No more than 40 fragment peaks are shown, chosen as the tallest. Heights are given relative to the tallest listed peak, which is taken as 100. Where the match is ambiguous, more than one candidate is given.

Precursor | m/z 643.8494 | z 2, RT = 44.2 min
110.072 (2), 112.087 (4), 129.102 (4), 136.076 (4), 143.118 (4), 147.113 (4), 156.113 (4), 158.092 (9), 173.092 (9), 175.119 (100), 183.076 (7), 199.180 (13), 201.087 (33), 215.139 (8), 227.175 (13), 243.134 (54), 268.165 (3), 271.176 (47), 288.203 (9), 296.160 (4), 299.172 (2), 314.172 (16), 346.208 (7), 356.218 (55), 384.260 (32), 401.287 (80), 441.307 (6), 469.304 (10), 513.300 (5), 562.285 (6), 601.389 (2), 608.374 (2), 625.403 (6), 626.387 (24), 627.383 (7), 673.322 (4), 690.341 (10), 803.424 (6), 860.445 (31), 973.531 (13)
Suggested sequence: EAILGIQSEAQK (confidence 99%)
PTMs: none
Monoisotopic mass: 1285.6878 Da
Share of listed intensity explained: 23%
Bond coverage: 8 of 11
Ions assigned: 129.102: y_1-H2O, 147.113: y_1, 173.092: a_2, 183.076: b_2-H2O, 201.087: b_2, 296.160: b_3-H2O, 299.172: int. GIQ, 314.172: b_3, 346.208: y_3, 562.285: y_5, 690.341: y_6, 803.424: y_7, 860.445: y_8, 973.531: y_9

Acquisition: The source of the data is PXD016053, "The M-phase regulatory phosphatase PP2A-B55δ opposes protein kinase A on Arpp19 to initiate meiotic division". This sample is of Xenopus laevis origin. Digestion of the proteins employed trypsin. Tandem mass spectra were obtained on Q Exactive Plus.